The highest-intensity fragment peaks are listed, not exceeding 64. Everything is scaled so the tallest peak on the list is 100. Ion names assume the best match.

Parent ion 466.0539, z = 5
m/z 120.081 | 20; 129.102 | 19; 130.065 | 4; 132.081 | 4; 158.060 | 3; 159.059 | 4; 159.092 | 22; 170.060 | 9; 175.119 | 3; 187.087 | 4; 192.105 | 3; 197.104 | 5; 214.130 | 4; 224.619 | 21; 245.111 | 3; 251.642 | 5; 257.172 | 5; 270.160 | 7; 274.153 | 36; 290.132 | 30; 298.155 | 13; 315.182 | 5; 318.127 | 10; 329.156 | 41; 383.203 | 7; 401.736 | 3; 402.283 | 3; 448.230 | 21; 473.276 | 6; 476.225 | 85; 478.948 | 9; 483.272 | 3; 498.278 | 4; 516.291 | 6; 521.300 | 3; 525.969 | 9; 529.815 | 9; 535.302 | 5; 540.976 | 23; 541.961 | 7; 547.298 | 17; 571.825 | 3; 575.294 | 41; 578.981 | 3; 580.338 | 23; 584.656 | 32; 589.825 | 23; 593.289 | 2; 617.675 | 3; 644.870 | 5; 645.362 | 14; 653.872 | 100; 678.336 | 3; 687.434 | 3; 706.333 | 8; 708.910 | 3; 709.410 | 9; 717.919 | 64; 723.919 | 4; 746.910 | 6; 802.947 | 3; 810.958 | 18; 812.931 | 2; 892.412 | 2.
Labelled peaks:
402.283,y3
687.434,y5
529.815,y8++
580.338,y9++
653.872,y10++
717.919,y11++
478.948,y11+++
810.958,y12++
540.976,y12+++
584.656,y13+++
617.675,y14+++
214.130,b2
329.156,b3
476.225,b4
575.294,b5
706.333,b6
892.412,b7
129.102,y1-H2O
521.300,y8-NH3++
571.825,y9-NH3++
644.870,y10-H2O++
645.362,y10-NH3++
708.910,y11-H2O++
709.410,y11-NH3++
197.104,b2-NH3
448.230,a4
547.298,a5
678.336,a6
290.132,int MW-CO
315.182,int WK
318.127,int MW
593.289,int MWKF
120.081,immonium F
159.092,immonium W
Possible peptides:
1) GRDFVMWKFTQSRWVVRK [0.99]
Chemical formula: C108H164N32O24S
Calculated mass: 2325.2317 Da
Precursor mass error: +0.6 ppm
Bond coverage: 11 of 17
Protein's organism: Homo sapiens

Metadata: The sample was obtained from Homo sapiens. Cleaved with trypsin. Fragmentation by HCD.